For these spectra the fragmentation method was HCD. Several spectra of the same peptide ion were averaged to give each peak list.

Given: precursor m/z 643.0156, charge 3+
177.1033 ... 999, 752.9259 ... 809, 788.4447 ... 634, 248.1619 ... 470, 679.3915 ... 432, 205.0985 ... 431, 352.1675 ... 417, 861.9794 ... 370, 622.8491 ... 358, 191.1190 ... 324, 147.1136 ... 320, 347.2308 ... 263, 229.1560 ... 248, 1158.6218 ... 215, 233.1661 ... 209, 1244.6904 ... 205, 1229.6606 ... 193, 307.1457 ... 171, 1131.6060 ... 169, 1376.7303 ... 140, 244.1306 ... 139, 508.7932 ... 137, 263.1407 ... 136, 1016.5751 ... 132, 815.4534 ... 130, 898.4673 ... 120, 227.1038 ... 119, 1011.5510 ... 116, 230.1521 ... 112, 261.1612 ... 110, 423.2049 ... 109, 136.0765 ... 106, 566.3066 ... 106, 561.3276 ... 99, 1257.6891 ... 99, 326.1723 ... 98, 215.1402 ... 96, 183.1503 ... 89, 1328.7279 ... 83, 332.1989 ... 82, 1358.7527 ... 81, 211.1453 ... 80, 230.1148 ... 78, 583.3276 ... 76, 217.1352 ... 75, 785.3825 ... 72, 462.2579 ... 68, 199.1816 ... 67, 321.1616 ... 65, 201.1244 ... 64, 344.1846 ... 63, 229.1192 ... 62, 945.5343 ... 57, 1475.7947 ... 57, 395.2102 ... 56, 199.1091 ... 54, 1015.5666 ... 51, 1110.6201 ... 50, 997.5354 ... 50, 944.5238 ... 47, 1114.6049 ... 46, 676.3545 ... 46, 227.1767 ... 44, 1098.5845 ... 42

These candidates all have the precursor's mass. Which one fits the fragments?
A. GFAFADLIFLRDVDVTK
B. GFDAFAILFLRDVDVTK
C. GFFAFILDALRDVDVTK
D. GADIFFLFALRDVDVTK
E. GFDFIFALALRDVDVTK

Answer: C (GFFAFILDALRDVDVTK). Tally of matched b and y ions: 11 for A, 9 for B, 20 for C, 9 for D and 11 for E.

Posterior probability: 99%
Fragment matches:
- y1, 147.1136
- a2, 177.1033
- IL-CO internal, 199.1816
- VT internal, 201.1244
- b2, 205.0985
- IL internal, 227.1767
- LD internal, 229.1192
- y2-H2O, 230.1521
- FI-CO internal, 233.1661
- y2, 248.1619
- FI internal, 261.1612
- AFI internal, 332.1989
- y3, 347.2308
- b3, 352.1675
- a4, 395.2102
- b4, 423.2049
- y4, 462.2579
- y9^2+, 508.7932
- y5, 561.3276
- y10^2+, 566.3066
- y11^2+, 622.8491
- y6, 676.3545
- y12^2+, 679.3915
- y13^2+, 752.9259
- y14^2+, 788.4447
- y15^2+, 861.9794
- y8, 945.5343
- y9, 1016.5751
- y10, 1131.6060
- y11, 1244.6904